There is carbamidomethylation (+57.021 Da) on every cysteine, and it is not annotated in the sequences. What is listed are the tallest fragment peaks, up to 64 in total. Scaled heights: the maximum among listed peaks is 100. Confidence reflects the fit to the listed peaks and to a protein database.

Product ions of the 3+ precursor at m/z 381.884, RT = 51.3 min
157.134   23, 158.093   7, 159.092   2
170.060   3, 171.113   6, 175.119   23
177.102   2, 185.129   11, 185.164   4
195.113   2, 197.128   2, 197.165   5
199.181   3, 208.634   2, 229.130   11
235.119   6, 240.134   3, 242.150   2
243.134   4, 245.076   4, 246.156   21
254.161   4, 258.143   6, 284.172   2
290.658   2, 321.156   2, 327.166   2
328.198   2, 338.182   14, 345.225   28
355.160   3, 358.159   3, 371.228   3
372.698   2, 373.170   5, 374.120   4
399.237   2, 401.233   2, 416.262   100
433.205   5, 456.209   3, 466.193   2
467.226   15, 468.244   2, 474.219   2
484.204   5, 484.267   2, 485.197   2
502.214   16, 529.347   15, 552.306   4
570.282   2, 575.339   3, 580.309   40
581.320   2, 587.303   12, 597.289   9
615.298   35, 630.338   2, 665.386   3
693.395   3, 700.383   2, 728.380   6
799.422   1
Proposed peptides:
1. KEDELIAVAR	secure
PTMs: none
Monoisotopic mass: 1142.6295 Da
Explained intensity: 71%
Cleavages seen: 8 of 9
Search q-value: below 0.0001
Observed mass: 1142.630 Da
Peak identities: IA-CO internal (157.134), y1-NH3 (158.093), AV internal (171.113), y1 (175.119), IA internal (185.129), y4^2 (208.634), y2-NH3 (229.130), b2-H2O (240.134), AVA internal (242.150), EL internal (243.134), ED internal (245.076), y2 (246.156), b2 (258.143), y3-NH3 (328.198), y3 (345.225), b3-H2O (355.160), DEL internal (358.159), b3 (373.170), EDE internal (374.120), y4-NH3 (399.237), y4 (416.262), a4 (474.219), b4-H2O (484.204), b4 (502.214), y5 (529.347), a5 (587.303), b5-H2O (597.289), b5 (615.298), a6 (700.383), b6 (728.380), b7 (799.422)

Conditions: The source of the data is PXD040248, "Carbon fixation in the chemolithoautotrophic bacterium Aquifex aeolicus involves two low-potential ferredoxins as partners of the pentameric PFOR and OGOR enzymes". In terms of species, the sample is from Aquifex aeolicus. Recorded for this sample: strain: VF5; material: cells; medium: SME mineral medium with H2/CO2 and thiosulfate; time: late exponential phase; extract: soluble fraction. Proteins were cut into peptides with trypsin. Instrument: Q Exactive, HCD.